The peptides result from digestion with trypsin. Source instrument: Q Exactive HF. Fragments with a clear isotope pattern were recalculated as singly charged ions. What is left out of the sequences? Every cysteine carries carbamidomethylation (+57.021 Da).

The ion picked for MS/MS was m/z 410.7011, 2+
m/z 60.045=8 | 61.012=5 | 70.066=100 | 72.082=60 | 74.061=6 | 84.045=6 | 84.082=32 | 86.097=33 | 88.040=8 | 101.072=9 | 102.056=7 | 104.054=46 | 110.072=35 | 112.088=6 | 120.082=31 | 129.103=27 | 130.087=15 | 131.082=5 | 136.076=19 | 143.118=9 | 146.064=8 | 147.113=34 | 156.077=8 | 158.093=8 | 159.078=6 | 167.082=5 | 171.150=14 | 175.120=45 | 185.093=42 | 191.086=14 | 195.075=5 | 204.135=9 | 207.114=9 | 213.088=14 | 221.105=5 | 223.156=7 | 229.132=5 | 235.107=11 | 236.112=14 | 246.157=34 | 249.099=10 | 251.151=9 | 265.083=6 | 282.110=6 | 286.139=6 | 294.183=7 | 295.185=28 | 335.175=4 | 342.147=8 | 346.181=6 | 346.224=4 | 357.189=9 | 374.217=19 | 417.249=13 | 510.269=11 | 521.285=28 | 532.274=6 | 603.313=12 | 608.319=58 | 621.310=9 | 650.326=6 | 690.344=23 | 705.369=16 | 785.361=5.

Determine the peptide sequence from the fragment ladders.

From precursor m/z 410.7011 and charge 2+, the neutral mass comes to 819.388 Da.

From the C-terminus, the y series, with water plus one proton (19.018) as its origin:
y1 175.120: +156.102 = R
y2 246.157: +71.037 = A
y3 374.217: +128.060 = Q
y4 521.285: +147.068 = F
y5 608.319: +87.034 = S
y6 705.369: +97.050 = P
Final y -> MH+: 115.03 = D

Match: DPSFQAR, calculated mass 819.388 Da.

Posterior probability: 0.99
Annotated peaks: y1 = 175.120, y2 = 246.157, y3 = 374.217, y4 = 521.285, y5 = 608.319, y6 = 705.369, b2 = 213.088, y1-NH3 = 158.093, y2-NH3 = 229.132, y3-NH3 = 357.189, b2-H2O = 195.075, b3-H2O = 282.110, a1 = 88.040, a2 = 185.093, immonium S = 60.045, immonium P = 70.066, immonium Q-NH3 = 84.045, immonium Q = 101.072, immonium R-NH3 = 112.088, immonium F = 120.082